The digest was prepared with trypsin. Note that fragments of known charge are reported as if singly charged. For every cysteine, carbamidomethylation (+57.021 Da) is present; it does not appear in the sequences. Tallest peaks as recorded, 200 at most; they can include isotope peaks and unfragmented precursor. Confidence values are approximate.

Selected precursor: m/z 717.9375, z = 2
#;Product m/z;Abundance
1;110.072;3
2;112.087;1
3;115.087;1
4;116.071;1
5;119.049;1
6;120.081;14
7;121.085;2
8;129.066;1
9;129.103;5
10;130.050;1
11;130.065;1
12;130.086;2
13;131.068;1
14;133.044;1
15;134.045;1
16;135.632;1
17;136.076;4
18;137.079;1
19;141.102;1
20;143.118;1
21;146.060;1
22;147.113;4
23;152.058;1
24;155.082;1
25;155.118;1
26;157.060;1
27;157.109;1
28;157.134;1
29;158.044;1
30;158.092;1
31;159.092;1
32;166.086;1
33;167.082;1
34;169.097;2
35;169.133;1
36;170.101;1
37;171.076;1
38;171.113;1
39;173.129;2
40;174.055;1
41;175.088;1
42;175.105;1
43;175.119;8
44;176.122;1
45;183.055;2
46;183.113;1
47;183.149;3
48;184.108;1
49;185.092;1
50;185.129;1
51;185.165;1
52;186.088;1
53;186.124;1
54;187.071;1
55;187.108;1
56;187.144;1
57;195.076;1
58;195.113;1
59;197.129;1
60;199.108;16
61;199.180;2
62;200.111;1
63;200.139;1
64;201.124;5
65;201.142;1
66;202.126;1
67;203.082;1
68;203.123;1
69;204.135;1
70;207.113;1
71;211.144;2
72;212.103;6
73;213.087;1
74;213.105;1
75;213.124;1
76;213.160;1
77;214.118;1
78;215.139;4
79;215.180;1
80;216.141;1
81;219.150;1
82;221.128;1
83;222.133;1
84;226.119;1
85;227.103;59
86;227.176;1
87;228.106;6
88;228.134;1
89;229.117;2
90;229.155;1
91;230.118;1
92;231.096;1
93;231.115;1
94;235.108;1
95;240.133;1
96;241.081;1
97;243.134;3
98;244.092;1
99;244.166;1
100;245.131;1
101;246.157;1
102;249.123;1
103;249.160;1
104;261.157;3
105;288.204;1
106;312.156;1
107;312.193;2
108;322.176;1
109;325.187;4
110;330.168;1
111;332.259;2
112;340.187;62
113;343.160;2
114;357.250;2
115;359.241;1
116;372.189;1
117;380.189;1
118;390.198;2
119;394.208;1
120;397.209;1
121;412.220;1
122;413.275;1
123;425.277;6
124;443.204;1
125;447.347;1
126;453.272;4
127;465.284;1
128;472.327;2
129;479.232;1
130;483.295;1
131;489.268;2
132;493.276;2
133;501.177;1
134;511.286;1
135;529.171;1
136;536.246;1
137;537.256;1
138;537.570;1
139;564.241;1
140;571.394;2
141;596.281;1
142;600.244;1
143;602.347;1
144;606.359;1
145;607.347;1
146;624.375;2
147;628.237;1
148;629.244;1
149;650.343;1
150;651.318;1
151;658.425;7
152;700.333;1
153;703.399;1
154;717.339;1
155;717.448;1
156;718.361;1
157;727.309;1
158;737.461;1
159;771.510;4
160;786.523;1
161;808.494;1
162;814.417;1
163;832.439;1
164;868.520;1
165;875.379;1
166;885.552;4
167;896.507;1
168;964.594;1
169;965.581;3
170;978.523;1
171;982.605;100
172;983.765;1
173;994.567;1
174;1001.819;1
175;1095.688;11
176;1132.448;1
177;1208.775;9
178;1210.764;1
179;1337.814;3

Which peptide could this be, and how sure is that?
* PELLPNISVLLAR | 99%

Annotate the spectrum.
imm(R-17) 112.087
y1-18 157.109
internal LA-28 157.134
y1-17 158.092
internal SV-18 169.097
internal SV-18 M+1 170.101
internal IS-28 173.129
y1 175.119
y1 M+1 176.122
internal IS-18 183.113
internal LP-28 183.149
internal PN-28 184.108
internal LA 185.129
internal VL-28 185.165
internal SV 187.108
a2 199.108
internal LL-28 199.180
a2 M+1 200.111
internal NI-28 200.139
internal IS 201.124
internal NI-28 M+1 201.142
internal IS M+1 202.126
internal LP 211.144
internal PN 212.103
internal PN M+1 213.105
internal VL 213.160
internal EL-28 215.139
internal EL-28 M+1 216.141
b2 227.103
internal LL 227.176
b2 M+1 228.106
internal NI 228.134
internal EL 243.134
y2 246.157
a3 312.193
b3-18 322.176
internal LPN 325.187
b3 340.187
y3 359.241
internal PNIS 412.220
internal ISVL 413.275
a4 425.277
b4 453.272
y4 472.327
y9-17^2 483.295
internal PNISV 511.286
y5 571.394
internal PNISVL 624.375
y6 658.425
y7 771.510
y8-17 868.520
y8 885.552
y9-18 964.594
y9-17 965.581
y9 982.605
y10 1095.688
y11 1208.775
y12 1337.814

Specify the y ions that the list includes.
y1, y2, y3, y4, y5, y6, y7, y8, y9, y10, y11 and y12.

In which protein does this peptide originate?
Coatomer subunit gamma (LOC118280356, A0A2H1WIN6, Spodoptera frugiperda), residues 502 to 514; number of other genes with the same peptide: 2.

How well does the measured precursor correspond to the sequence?
The error is -0.1 ppm relative to the theoretical m/z of 717.9376.

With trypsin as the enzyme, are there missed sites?
Missed cleavages: none.